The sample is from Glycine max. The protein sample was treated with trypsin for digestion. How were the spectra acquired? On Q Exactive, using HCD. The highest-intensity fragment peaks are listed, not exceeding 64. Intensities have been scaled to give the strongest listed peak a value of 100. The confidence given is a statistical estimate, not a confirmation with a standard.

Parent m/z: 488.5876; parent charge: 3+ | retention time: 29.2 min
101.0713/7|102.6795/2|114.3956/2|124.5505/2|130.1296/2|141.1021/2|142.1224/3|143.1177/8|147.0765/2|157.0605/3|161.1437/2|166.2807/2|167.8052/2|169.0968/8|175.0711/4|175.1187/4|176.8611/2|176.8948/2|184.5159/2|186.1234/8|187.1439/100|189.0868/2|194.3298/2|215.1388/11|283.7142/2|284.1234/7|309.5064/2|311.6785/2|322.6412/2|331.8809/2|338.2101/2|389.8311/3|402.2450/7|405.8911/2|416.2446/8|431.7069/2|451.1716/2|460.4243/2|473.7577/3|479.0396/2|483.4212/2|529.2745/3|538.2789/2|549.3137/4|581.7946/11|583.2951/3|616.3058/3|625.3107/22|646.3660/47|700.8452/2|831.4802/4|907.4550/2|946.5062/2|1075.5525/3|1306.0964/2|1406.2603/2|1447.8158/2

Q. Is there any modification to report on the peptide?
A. Yes. Modification entry: carbamidomethylation on K7.

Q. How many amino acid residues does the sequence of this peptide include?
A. Peptide length = 12 residues.

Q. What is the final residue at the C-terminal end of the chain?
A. It is arginine (R).

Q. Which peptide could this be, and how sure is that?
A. TISSEDK(cam)PFNLR
Chance of being right: 0.90

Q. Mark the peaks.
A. int. SS-CO 147.0765, int. SS-H2O 157.0605, int. SS 175.0711, y1 175.1187, a2 187.1439, b2 215.1388, y3 402.2450, y6++ 416.2446, y7++ 473.7577, y8-H2O++ 529.2745, y8++ 538.2789, y4 549.3137, y9++ 581.7946, y10-H2O++ 616.3058, y10++ 625.3107, y5 646.3660, y6 831.4802, y7 946.5062, y8 1075.5525

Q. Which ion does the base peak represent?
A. Assignment for m/z 187.1439: a2, i.e. the first 2 residues (TI), charge 1+, minus CO.

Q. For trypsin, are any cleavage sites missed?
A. Missed cleavages: none.

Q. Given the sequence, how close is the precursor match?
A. By calculation the m/z is 488.5878, which means an error of -0.4 ppm.

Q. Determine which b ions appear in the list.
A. b2.